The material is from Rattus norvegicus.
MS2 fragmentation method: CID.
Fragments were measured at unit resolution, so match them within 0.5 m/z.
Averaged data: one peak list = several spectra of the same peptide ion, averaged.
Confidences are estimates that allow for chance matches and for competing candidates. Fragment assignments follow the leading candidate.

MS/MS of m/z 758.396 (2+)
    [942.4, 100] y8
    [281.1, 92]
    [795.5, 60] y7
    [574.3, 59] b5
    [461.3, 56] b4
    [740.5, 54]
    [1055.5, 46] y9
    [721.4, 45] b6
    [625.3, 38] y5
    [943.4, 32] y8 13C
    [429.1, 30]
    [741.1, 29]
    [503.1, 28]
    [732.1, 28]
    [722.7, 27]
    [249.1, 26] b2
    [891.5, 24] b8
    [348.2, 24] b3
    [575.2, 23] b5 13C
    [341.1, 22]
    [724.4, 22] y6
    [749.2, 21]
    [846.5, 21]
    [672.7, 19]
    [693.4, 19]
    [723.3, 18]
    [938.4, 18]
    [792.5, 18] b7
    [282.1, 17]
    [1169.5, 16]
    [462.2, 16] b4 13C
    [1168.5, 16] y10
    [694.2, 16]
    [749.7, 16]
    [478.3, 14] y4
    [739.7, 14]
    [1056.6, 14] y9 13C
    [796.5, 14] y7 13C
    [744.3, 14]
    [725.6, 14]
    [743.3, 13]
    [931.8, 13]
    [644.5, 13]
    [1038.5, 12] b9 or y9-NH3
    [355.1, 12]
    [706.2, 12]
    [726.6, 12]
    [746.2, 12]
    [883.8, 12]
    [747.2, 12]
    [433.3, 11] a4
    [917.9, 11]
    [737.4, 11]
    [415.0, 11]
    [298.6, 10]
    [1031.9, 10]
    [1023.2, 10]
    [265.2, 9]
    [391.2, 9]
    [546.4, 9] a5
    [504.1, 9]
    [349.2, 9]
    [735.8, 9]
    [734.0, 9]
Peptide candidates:
* Q[-17.0265]HVLLFAVFDESK (confidence 0.99)
Mods: cyclisation to pyroglutamate on Q1
Molecular formula: C72H106N16O20
Monoisotopic mass: 1514.7769 Da
Bond coverage: 8 of 12